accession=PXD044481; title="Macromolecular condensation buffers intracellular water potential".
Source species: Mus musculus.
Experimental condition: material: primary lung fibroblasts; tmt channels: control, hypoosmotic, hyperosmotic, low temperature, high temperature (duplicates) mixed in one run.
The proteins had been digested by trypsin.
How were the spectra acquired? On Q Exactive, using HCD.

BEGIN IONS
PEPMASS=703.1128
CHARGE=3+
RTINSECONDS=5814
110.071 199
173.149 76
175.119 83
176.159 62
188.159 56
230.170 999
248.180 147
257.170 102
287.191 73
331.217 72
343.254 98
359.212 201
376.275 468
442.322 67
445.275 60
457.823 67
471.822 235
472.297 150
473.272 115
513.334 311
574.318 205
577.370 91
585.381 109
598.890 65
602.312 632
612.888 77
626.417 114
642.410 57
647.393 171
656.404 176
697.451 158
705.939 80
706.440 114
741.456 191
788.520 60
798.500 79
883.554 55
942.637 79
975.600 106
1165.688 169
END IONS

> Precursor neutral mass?
By the relation M = (m/z − 1.00728) × 3, M is 2106.317 Da.

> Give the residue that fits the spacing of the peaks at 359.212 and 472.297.
The distance between the peaks is 113.085, which fits the residue mass of leucine or isoleucine (L/I), 113.084.

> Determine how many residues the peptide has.
It contains 13 residues.

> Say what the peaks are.
* 376.275 = y1 +K[TMT6plex]
* 513.334 = y2 +H
* 257.170 = y2++
* 626.417 = y3 +L
* 697.451 = y4 +A
* 883.554 = y6 +SV
* 1165.688 = y9 +PNA
* 359.212 = b1 +[TMT6plex]-E
* 472.297 = b2 +L
* 585.381 = b3 +L
* 942.637 = b4 +K[TMT6plex]
* 471.822 = b4++
* 577.370 = b6++ +PN
* 612.888 = b7++ +A
* 656.404 = b8++ +S
* 705.939 = b9++ +V
* 741.456 = b10++ +A
* 647.393 = b8-H2O++
* 331.217 = a1
* 110.071 = Imm-H
* 230.170 = whole tag
* 706.440 = b9++ iso1

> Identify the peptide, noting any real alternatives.
[TMT6plex]-ELLK[TMT6plex]PNASVALHK[TMT6plex] - high, 99%

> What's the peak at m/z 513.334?
The peak at m/z 513.334 is the ion y2, which here means the last 2 residues (HK), charge 1+.